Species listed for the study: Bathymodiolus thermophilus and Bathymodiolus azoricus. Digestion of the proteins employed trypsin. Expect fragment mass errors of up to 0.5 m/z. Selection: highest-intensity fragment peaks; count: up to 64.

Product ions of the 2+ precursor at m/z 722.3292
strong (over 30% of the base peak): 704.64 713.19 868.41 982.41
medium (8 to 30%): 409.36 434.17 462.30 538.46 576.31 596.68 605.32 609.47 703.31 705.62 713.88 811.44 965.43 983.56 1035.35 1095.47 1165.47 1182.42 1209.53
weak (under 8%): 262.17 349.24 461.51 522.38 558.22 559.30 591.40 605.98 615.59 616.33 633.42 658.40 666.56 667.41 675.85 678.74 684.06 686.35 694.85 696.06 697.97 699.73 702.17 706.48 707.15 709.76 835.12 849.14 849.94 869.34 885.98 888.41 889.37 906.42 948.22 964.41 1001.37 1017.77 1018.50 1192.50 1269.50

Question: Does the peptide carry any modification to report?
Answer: Nope.

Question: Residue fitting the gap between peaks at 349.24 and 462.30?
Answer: A difference of 113.06 is observed; it matches leucine or isoleucine (L/I), residue mass 113.08.

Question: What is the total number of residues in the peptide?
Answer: Peptide length = 13 residues.

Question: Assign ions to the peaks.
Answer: 982.41 y(9) | 868.41 y(8) | 713.19 precursor-H2O^2 | 409.36 y(3) | 605.32 y(11)^2 or a(6) | 1095.47 y(10) | 703.31 b(7)-NH3 | 609.47 y(5) | 462.30 b(4) | 538.46 y(4) | 811.44 y(7) | 576.31 b(5) | 434.17 a(4) | 965.43 y(9)-NH3 | 1035.35 b(10) | 1209.53 y(11) | 1182.42 b(11) | 983.56 y(9) M+1 | 1165.47 b(11)-NH3 | 349.24 b(3) | 262.17 y(2) | 1018.50 b(10)-NH3 | 869.34 y(8) M+1 | 559.30 b(5)-NH3 | 964.41 y(9)-H2O | 889.37 b(9)-NH3 | 888.41 b(9)-H2O | 1269.50 b(12) | 616.33 b(6)-NH3 | 591.40 y(5)-H2O | 906.42 b(9) | 1192.50 y(11)-NH3 | 633.42 b(6) | 558.22 b(5)-H2O

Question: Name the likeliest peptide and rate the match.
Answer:
#1 SFNINGSDAEFSR (secure)

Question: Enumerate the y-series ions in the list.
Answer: y2, y3, y4, y5, y7, y8, y9, y10 and y11.